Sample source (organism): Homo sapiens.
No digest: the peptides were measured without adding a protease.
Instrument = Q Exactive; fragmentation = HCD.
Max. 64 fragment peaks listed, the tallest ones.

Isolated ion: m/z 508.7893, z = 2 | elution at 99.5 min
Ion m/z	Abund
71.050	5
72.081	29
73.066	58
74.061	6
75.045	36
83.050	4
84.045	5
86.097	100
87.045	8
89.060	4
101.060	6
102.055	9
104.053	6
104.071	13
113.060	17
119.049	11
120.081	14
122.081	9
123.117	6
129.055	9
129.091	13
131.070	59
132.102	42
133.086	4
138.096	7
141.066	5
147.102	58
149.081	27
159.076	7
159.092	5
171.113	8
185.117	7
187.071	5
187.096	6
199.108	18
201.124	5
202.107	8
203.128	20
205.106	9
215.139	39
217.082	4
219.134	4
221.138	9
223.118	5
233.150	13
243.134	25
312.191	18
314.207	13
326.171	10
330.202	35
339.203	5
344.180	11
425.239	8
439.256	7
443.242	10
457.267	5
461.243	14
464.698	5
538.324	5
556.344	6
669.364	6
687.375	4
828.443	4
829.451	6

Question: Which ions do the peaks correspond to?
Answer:
132.102 y1
233.150 y2
330.202 y3
461.243 y4
243.134 b2
344.180 b3
457.267 b4
687.375 b6
312.191 y3-H2O
326.171 b3-H2O
439.256 b4-H2O
538.324 b5-H2O
669.364 b6-H2O
215.139 a2
171.113 internal PT-CO
199.108 internal PT
314.207 internal TLV
72.081 imm(V)
74.061 imm(T)
84.045 imm(E-H2O)
86.097 imm(L/I)
102.055 imm(E)
104.053 imm(M)

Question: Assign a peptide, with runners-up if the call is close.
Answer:
1. LETLVMPTL - high